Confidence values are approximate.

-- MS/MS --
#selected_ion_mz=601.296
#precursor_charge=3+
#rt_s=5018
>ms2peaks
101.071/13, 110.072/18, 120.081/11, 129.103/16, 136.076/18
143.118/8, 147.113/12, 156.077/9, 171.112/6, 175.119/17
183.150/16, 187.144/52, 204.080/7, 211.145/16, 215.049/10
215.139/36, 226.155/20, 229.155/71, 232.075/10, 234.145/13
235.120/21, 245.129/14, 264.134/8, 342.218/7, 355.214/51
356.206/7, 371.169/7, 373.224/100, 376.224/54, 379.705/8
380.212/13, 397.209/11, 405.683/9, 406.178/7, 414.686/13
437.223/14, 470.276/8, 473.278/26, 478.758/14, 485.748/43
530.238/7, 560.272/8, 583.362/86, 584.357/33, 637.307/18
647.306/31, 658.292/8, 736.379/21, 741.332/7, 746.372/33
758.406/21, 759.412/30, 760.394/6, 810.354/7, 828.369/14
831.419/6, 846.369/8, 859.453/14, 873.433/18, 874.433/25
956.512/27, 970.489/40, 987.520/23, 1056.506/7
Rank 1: AYH(+57.02)TQTSPLVSYYSK (confidence 0.65); or (+57.02)-AYHTQTSPLVSYYSK (confidence 0.10); or none of these (confidence 0.25)
Precursor neutral mass: 1800.866 Da
Peak assignments, taking the likeliest candidate: {"y(6)": 746.372, "y(5)": 647.306, "y(8)": 956.512, "imm(Y)": 136.076, "imm(H)": 110.072, "y(1)-H2O": 129.103, "b(7)-H2O": 828.369, "y(7)": 859.453, "y(8) 2+": 478.758, "y(2)": 234.145, "imm(Q)": 101.071, "b(7)-H2O 2+": 414.686, "y(1)": 147.113, "y(3)": 397.209, "y(4)": 560.272, "b(5)": 658.292, "b(7)": 846.369, "b(6)-H2O": 741.332, "b(4)": 530.238, "b(9)": 1056.506, "b(6)-H2O 2+": 371.169}

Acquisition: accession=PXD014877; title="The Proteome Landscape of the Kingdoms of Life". Sample conditions: organism: Gallus gallus; fraction: high-pH fraction 7. The protease used was trypsin. Peptides were fragmented with HCD and the spectra were recorded on Q Exactive.